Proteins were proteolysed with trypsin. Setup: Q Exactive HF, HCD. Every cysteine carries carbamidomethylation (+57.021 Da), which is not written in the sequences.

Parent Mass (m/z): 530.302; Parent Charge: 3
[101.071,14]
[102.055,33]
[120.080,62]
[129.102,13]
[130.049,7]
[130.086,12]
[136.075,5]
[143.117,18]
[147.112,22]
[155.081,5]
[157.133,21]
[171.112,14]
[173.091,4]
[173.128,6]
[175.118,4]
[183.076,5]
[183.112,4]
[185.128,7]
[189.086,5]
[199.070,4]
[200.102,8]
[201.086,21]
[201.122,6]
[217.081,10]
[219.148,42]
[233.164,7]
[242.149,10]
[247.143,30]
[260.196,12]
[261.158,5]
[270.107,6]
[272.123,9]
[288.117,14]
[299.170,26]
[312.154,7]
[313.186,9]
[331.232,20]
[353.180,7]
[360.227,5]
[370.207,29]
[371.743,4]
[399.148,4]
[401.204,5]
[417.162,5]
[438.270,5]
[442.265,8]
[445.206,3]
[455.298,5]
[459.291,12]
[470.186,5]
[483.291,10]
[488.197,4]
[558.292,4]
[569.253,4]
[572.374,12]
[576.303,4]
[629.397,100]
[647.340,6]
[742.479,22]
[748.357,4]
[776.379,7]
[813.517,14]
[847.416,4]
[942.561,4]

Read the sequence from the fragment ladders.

The neutral mass calculated from the precursor m/z 530.302 and charge 3+ is 1587.884 Da.

y series | from C-terminus | start H2O + H+ (19.018):
y1 147.112: +128.094 = K
y2 260.196: +113.084 = L/I
y3 331.232: +71.036 = A
y4 459.291: +128.059 = Q
y5 572.374: +113.083 = L/I
y6 629.397: +57.023 = G
y7 742.479: +113.082 = L/I
y8 813.517: +71.038 = A
y9 942.561: +129.044 = E
Beyond the last y ion, up to the whole peptide (MH+): 646.33 = a stretch that the mass alone does not identify

b series, N-terminal residue first, counted from a proton (1.007):
b2 247.143: +246.136 = perhaps F + V (order unknown)
b3 360.227: +113.084 = L/I
b5 576.303: +216.076 = perhaps D + T, or E + S (order unknown)
b6 647.340: +71.037 = A
b7 776.379: +129.039 = E
b8 847.416: +71.037 = A

So far the sequence reads <246.136>L<216.076>AEALGLQALK, with masses in place of the unread parts. Read L as L or I.

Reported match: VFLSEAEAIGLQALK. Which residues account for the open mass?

246.136: VF, 246.137 by calculation
216.076: SE, 216.075 by calculation
Calculated mass 1587.887 Da; observed 1587.884 Da.

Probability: 99%
Fragment annotation: Q immonium 101.071, E immonium 102.055, F immonium 120.080, y1-H2O 129.102, y1-NH3 130.086, int(IG-CO) 143.117, y1 147.112, int(AI-CO) 157.133, int(IG) 171.112, int(EA-CO) 173.091, int(LS-CO) 173.128, int(EA-H2O) 183.076, int(LS-H2O) 183.112, int(AI) 185.128, int(SE-CO) 189.086, int(SE-H2O) 199.070, int(QA) 200.102, int(EA) 201.086, int(LS) 201.122, int(SE) 217.081, a2 219.148, int(FL-CO) 233.164, int(LQ) 242.149, b2 247.143, y2 260.196, int(FL) 261.158, int(SEA-H2O) 270.107, int(AEA) 272.123, int(SEA) 288.117, int(GLQ) 299.170, int(LQA) 313.186, y3 331.232, b3 360.227, int(GLQA) 370.207, y7²⁺ 371.743, int(LSEA) 401.204, int(SEAE) 417.162, y4-NH3 442.265, y4 459.291, b5-H2O 558.292, y5 572.374, b5 576.303, y6 629.397, b6 647.340, y7 742.479, b7 776.379, y8 813.517, b8 847.416, y9 942.561